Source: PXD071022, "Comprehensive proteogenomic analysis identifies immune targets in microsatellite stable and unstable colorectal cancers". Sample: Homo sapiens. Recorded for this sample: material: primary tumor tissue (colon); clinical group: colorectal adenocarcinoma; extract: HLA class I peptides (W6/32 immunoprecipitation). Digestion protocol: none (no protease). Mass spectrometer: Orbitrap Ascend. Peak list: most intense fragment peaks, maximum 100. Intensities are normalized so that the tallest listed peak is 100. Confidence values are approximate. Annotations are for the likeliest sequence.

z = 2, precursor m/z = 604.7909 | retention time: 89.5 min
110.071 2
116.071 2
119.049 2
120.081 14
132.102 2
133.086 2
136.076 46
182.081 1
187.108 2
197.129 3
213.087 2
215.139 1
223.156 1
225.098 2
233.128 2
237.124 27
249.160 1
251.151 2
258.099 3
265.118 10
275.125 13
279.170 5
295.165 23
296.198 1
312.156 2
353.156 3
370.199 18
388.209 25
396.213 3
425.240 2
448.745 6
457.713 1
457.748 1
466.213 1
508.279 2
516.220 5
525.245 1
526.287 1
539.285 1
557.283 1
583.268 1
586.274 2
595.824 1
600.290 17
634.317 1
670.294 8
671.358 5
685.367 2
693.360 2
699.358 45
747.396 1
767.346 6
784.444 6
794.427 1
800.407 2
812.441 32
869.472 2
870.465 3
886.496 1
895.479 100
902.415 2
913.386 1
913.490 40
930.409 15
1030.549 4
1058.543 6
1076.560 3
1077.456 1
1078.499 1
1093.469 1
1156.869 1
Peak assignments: 110.071 immonium H, 120.081 immonium F, 132.102 y1, 136.076 immonium Y, 225.098 b2, 279.170 y2, 353.156 b3, 516.220 b4, 539.285 y4, 670.294 b6, 693.360 y6, 767.346 b7, 902.415 a8, 913.386 b8-NH3, 930.409 b8
Top hit: SHQYPGPYFL
ID confidence: confident, 99%
Calculated monoisotopic mass: 1207.5662 Da
Precursor error: +0.9 ppm
Explained intensity: 21%
Bond coverage: 7 of 9
From protein: Sterile alpha motif domain-containing protein 9-like (SAMD9L, Q8IVG5)
Species: Homo sapiens
Stretches of unproven order: S1-H2, P5-G6
Probable second peptide in the scan: HHIPDVITYL, charge 2, m/z 604.33; its peaks: 275.125 b2, 295.165 y2, 388.209 b3, 396.213 y3, 600.290 b5, 699.358 b6, 812.441 b7, 913.490 b8